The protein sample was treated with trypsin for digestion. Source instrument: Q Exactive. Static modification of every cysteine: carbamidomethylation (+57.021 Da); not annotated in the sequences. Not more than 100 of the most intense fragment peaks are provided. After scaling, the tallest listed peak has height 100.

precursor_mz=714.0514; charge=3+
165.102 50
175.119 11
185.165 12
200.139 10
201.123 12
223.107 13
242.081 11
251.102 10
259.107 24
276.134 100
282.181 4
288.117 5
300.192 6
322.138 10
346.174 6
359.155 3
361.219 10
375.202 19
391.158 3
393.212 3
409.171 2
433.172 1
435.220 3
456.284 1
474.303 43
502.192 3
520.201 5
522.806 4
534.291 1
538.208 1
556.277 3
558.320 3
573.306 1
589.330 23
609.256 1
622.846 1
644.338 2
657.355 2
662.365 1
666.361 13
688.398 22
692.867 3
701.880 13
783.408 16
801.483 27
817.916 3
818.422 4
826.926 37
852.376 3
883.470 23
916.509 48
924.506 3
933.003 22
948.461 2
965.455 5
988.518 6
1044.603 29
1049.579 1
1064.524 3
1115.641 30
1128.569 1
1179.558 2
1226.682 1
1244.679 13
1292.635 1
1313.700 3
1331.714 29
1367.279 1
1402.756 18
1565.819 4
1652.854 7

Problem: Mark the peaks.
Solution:
175.12,y1
361.22,y3
474.30,y4
589.33,y5
688.40,y6
801.48,y7
916.51,y8
1044.60,y9
522.81,y9^2+
1115.64,y10
558.32,y10^2+
1244.68,y11
622.85,y11^2+
1331.71,y12
666.36,y12^2+
1402.76,y13
701.88,y13^2+
1565.82,y14
783.41,y14^2+
1652.85,y15
826.93,y15^2+
883.47,y16^2+
933.00,y17^2+
276.13,b2
375.20,b3
1226.68,y11-H2O
1313.70,y12-H2O
657.36,y12-H2O^2+
817.92,y15-H2O^2+
988.52,y18-NH3^2+
259.11,b2-NH3
200.14,internal-AK
201.12,internal-IS
223.11,internal-SY-CO
251.10,internal-SY
282.18,internal-VIS-H2O
288.12,internal-ASQ[+0.9840]
300.19,internal-VIS
322.14,internal-SYA
359.16,internal-ASQ[+0.9840]A
409.17,internal-SYAS
435.22,internal-ISYA
456.28,internal-KDIV
818.42,y15-H2O^2+ M+1

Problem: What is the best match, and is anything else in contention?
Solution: FQVISYASQ[+0.9840]AKDIVDIVSR (0.99)

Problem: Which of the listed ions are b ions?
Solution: b2 and b3.